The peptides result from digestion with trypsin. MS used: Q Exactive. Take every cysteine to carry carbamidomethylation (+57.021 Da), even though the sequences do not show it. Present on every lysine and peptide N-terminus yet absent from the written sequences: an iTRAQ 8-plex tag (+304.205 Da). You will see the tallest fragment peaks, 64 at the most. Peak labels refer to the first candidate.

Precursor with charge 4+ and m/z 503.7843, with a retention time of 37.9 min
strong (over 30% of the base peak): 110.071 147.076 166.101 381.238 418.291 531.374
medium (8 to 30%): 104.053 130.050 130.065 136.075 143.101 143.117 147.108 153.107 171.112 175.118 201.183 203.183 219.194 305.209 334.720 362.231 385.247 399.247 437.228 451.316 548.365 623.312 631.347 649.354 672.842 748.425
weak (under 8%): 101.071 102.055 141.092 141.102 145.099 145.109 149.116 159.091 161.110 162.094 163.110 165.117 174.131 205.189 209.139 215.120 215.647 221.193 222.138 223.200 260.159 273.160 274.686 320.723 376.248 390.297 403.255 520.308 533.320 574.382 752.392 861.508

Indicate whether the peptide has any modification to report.
Modifications to report: none.

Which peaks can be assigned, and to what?
175.118 -> y1, 215.647 -> y3(2+), 273.160 -> y4(2+), 437.228 -> y7(2+), 623.312 -> y11(2+), 672.842 -> y12(2+), 418.291 -> b1, 531.374 -> b2, 334.720 -> b3(2+), 390.297 -> a1, 110.071 -> Imm-H, 305.209 -> cleaved tag

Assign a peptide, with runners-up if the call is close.
LLHVAVSDVNDDVRR - confident